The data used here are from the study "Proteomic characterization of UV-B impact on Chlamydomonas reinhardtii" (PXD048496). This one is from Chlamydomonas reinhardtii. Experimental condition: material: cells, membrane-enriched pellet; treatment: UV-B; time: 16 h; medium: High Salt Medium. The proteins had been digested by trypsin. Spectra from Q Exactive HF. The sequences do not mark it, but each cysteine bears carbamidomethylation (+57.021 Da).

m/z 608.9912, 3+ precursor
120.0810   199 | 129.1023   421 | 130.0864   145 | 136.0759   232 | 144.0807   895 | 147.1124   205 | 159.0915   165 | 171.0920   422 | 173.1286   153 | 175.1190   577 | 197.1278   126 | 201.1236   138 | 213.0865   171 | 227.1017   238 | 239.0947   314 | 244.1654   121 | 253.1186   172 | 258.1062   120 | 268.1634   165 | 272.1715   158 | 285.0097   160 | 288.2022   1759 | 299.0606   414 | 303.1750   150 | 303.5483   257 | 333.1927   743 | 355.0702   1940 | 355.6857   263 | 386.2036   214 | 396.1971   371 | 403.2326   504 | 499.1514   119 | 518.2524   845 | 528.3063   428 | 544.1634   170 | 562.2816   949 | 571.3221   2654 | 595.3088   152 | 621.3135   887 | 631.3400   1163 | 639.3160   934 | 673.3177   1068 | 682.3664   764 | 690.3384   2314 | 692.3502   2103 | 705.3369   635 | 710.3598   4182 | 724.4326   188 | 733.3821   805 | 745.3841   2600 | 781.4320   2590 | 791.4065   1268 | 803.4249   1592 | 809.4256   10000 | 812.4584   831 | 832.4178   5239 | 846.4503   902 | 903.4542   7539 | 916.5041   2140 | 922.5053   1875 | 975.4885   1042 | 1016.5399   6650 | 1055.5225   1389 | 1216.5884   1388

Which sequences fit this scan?
EGARPQAVIASNLDDLR
Confidence: 99%
Next best: none

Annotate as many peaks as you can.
[(175.1190, "y1"), (288.2022, "y2"), (403.2326, "y3"), (518.2524, "y4"), (631.3400, "y5"), (745.3841, "y6"), (832.4178, "y7"), (903.4542, "y8"), (1016.5399, "y9"), (258.1062, "b3"), (639.3160, "b6"), (710.3598, "b7"), (355.6857, "b7^2"), (809.4256, "b8"), (922.5053, "b9"), (386.2036, "y3-17"), (396.1971, "b4-18"), (621.3135, "b6-18"), (692.3502, "b7-18"), (791.4065, "b8-18"), (682.3664, "a7"), (781.4320, "a8")]

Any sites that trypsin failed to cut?
Missed sites: 0.

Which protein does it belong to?
SRP54-type proteins GTP-binding domain-containing protein (CHLRE_05g241450v5, A0A2K3DT85), residues 225 to 241.